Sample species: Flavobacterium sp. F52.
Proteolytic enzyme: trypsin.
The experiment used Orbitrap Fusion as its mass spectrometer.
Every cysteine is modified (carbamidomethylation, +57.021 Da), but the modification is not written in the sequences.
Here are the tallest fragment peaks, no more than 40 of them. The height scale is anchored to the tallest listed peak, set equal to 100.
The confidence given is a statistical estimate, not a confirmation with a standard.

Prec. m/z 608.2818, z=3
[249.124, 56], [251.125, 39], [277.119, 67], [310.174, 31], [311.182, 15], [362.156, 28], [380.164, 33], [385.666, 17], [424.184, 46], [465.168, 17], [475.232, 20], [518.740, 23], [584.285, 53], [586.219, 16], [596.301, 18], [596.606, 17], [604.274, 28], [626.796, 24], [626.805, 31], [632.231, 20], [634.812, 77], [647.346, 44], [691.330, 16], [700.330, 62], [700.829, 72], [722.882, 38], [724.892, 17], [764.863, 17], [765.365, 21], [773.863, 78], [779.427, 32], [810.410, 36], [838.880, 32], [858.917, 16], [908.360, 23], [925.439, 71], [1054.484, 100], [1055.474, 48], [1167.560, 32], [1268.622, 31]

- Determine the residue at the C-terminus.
  Residue: lysine (K).

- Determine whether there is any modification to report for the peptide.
  No, none.

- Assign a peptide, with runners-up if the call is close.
  FEFMTIEDYSHLYK, 0.99

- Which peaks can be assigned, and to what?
  * 1054.484 = y8
* 773.863 = y12 2+
* 634.812 = y10 2+
* 700.829 = y11 2+ isotope
* 925.439 = y7
* 277.119 = b2
* 700.330 = y11 2+
* 249.124 = a2
* 584.285 = y9 2+
* 424.184 = b3
* 647.346 = y5
* 810.410 = y6
* 380.164 = internal-FMT
* 838.880 = b13 2+
* 1167.560 = y9
* 310.174 = y2
* 1268.622 = y10
* 518.740 = y8-H2O 2+
* 765.365 = y12-NH3 2+
* 764.863 = y12-H2O 2+
* 691.330 = y11-H2O 2+

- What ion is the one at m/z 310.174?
  At m/z 310.174: y2, corresponding to the last 2 residues (YK), charge 1+.

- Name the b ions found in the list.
  b2, b3 and b13.

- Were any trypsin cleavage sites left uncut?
  No site was missed.

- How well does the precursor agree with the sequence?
  theoretical_mz=608.2834; error=-2.6 ppm.